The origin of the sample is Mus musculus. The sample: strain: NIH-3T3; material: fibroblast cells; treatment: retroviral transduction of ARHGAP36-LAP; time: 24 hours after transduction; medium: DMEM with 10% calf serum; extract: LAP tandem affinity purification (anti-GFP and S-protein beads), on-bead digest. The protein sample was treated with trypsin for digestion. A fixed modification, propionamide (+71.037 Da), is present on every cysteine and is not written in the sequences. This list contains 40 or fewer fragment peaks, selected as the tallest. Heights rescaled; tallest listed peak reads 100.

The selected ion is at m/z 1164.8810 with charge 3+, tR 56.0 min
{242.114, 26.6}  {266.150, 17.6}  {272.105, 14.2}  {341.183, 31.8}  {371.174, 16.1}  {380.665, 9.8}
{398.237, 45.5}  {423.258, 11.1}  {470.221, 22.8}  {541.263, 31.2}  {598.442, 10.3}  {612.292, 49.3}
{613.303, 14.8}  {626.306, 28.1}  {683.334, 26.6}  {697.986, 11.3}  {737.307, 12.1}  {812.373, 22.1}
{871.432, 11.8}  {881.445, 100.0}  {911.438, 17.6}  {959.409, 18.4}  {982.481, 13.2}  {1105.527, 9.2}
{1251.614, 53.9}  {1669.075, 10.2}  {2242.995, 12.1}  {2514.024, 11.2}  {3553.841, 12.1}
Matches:
- [Acetyl]-AAGVEAAAEVAATEPKMEEESGAPCVPSGNGAPGPK | 0.90
Theoretical neutral mass: 3491.6185 Da
Precursor mass error: +0.8 ppm
Explained intensity: 76%
Source protein: Heterogeneous nuclear ribonucleoprotein M (Hnrnpm, Q9D0E1)
Measured neutral mass: 3491.621 Da
Assignments: 242.114 = b3; 272.105 = internal-PC; 341.183 = b4; 371.174 = internal-PCV; 398.237 = y4; 470.221 = b5; 541.263 = b6; 612.292 = b7; 626.306 = y13++; 683.334 = b8; 812.373 = b9; 881.445 = y10; 911.438 = b10; 982.481 = b11; 1105.527 = y22++; 1251.614 = y13